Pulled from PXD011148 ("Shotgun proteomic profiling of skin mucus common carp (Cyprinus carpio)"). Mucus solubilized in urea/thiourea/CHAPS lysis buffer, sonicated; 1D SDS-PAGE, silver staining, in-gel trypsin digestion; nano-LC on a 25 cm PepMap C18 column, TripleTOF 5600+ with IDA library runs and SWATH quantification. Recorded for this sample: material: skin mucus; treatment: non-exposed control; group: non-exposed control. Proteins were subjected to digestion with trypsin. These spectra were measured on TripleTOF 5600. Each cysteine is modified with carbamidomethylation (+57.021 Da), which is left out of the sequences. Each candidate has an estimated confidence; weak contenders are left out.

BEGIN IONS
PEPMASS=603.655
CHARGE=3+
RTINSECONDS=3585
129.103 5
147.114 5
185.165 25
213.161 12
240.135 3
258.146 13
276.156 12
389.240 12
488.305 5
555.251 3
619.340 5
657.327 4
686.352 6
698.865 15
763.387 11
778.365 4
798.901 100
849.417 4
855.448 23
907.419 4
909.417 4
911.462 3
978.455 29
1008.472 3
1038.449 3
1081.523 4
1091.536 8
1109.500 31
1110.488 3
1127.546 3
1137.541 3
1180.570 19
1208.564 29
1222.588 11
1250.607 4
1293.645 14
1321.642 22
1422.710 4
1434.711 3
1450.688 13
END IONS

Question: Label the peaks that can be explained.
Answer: 147.114 -> y_1 +K, 276.156 -> y_2 +E, 389.240 -> y_3 +I, 488.305 -> y_4 +V, 619.340 -> y_5 +M, 911.462 -> y_7 +YE, 1127.546 -> y_9 +SE, 698.865 -> y_11^2 +IR, 763.387 -> y_12^2 +E, 798.901 -> y_13^2 +A, 855.448 -> y_14^2 +L, 213.161 -> b_2 +VL, 1321.642 -> b_11, 129.103 -> y_1-H2O, 258.146 -> y_2-H2O, 1110.488 -> y_9-NH3, 185.165 -> a_2

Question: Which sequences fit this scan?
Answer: VLAEIRSEYEMVIEK (99%)